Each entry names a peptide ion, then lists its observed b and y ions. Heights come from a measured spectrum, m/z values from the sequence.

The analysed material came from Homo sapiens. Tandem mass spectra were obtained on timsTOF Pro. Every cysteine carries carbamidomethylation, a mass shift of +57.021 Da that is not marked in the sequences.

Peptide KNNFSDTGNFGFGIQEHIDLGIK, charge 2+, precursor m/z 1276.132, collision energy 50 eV
{357.188, 65.48} <b3>;{430.302, 100.00} <y4>
{545.329, 62.84} <y5>;{591.289, 44.24} <b5>
{658.413, 35.40} <y6>;{706.315, 95.56} <b6>
{795.472, 55.76} <y7>;{1052.573, 72.56} <y9>
{1125.496, 87.60} <b10>;{1165.658, 42.48} <y10>
{1222.679, 37.16} <y11>;{1369.747, 64.60} <y12>

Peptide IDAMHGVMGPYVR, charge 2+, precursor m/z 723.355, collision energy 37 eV
{229.118, 36.30} <b2>;{300.155, 24.58} <b3>
{431.196, 16.39} <b4>;{568.255, 27.39} <b5>
{591.325, 24.12} <y5>;{625.276, 21.08} <b6>
{722.365, 18.51} <y6>;{724.345, 100.00} <b7>
{821.434, 19.68} <y7>;{855.385, 2.11} <b8>
{878.455, 21.55} <y8>;{912.407, 17.80} <b9>
{1015.514, 20.61} <y9>;{1146.555, 18.26} <y10>

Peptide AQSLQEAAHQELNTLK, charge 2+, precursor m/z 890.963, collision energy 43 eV
{260.197, 28.27} <y2>;{361.245, 100.00} <y3>
{588.372, 13.64} <y5>;{657.320, 10.10} <b6>
{717.414, 21.72} <y6>;{799.394, 32.32} <b8>
{845.473, 32.84} <y7>;{936.453, 27.78} <b9>
{982.532, 37.89} <y8>;{1124.606, 30.81} <y10>
{1253.648, 20.20} <y11>;{1581.823, 20.20} <y14>

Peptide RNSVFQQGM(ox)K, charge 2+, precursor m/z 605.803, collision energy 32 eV
{351.170, 51.42} <y3>;{457.252, 17.46} <b4>
{479.228, 21.70} <y4>;{604.320, 35.38} <b5>
{732.379, 100.00} <b6>;{860.437, 25.00} <b7>
{917.459, 26.42} <b8>

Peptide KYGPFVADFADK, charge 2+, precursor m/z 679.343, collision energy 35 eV
{480.245, 90.72} <y4>;{595.272, 100.00} <y5>
{666.309, 43.58} <y6>;{765.378, 42.14} <y7>
{878.441, 34.28} <b8>;{1009.499, 17.86} <y9>
{1025.509, 30.00} <b9>;{1066.520, 81.45} <y10>
{1096.546, 38.57} <b10>;{1229.584, 50.73} <y11>

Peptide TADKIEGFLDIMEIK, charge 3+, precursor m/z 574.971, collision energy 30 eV
{389.239, 49.73} <y3>;{520.280, 46.36} <y4>
{529.298, 43.02} <b5>;{658.341, 46.36} <b6>
{715.362, 41.33} <b7>;{748.391, 100.00} <y6>
{861.475, 44.70} <y7>;{862.430, 32.96} <b8>
{1194.608, 39.67} <y10>